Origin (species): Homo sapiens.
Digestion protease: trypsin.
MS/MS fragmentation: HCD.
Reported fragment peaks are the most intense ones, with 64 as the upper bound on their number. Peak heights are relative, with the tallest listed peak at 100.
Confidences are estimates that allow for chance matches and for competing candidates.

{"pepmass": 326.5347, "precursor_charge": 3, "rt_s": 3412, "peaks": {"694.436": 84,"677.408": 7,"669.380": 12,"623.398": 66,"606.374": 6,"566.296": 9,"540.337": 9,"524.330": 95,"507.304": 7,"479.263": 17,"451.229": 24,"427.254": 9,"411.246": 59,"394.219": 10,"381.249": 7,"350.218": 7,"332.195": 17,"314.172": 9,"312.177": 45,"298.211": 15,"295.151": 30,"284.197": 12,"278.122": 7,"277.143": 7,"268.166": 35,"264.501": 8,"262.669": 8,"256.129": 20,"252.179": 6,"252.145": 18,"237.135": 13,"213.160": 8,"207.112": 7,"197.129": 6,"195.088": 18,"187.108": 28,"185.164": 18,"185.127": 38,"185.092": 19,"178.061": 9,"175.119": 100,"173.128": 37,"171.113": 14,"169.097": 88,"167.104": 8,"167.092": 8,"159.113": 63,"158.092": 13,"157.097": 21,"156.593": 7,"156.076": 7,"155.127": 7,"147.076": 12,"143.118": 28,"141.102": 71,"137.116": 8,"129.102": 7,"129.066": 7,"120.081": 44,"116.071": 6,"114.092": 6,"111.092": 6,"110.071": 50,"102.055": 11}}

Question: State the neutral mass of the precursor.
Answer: In daltons, 976.582, from (m/z − 1.00728) × 3.

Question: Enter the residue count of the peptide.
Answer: 9 residues.

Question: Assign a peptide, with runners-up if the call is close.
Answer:
1) VSPAVLVHR, probability 99%

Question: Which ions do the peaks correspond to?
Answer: y1 at 175.119, y2 at 312.177, y2²⁺ at 156.593, y3 at 411.246, y4 at 524.330, y4²⁺ at 262.669, y5 at 623.398, y6 at 694.436, y7³⁺ at 264.501, b2 at 187.108, y1-NH3 at 158.092, y2-NH3 at 295.151, y3-NH3 at 394.219, y4-NH3 at 507.304, y5-NH3 at 606.374, y6-NH3 at 677.408, b2-H2O at 169.097, a2 at 159.113, internal AV-CO at 143.118, internal SP-CO at 157.097, internal AV at 171.113, internal SP at 185.092, internal VL-CO at 185.164, internal VL at 213.160, internal VH at 237.135, internal SPA at 256.129, internal PAV at 268.166, internal AVL at 284.197, internal LVH at 350.218, internal PAVL at 381.249, H immonium at 110.071